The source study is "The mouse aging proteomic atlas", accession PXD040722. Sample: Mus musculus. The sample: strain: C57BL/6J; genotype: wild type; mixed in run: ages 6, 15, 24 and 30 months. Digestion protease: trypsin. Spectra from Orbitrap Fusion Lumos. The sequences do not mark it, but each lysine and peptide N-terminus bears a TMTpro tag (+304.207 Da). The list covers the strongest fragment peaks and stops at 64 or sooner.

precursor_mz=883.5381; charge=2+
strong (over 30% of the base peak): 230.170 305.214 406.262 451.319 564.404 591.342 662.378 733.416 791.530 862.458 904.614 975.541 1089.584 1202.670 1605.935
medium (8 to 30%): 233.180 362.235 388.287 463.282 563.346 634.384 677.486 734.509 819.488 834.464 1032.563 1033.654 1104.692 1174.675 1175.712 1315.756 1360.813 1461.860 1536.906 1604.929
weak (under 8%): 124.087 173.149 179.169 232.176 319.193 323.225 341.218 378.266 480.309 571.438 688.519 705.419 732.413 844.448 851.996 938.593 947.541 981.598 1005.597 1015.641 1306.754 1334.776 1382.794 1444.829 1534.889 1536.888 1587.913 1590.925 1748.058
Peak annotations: 451.319 -> y1 | 862.458 -> b6 | 662.378 -> b4 | 791.530 -> y5 | 591.342 -> b3 | 733.416 -> b5 | 564.404 -> y2 | 1202.670 -> b10 | 975.541 -> b7 | 1089.584 -> b9 | 305.214 -> intact tag | 904.614 -> y6 | 406.262 -> b1 | 734.509 -> y4 | 1032.563 -> b8 | 1315.756 -> b11 | 1104.692 -> y8 | 1033.654 -> y7 | 677.486 -> y3 | 1360.813 -> y11 | 463.282 -> b2 | 1174.675 -> a10 | 563.346 -> a3 | 834.464 -> a6 | 634.384 -> a4 | 378.266 -> a1 | 705.419 -> a5 | 947.541 -> a7 | 1015.641 -> y7-18 | 844.448 -> b6-18 | 341.218 -> internal LGGL
What it could be:
1. TGQAAELGGLLK	secure
Molecular formula: C66[13C]14H138N16[15N]4O23; Calculated mass: 1765.0595 Da; Precursor error: +1.2 ppm; Intensity explained: 72%; Cleavages seen: 11 of 11; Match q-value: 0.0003; Taxon: Mus musculus; Stretches of unproven order: none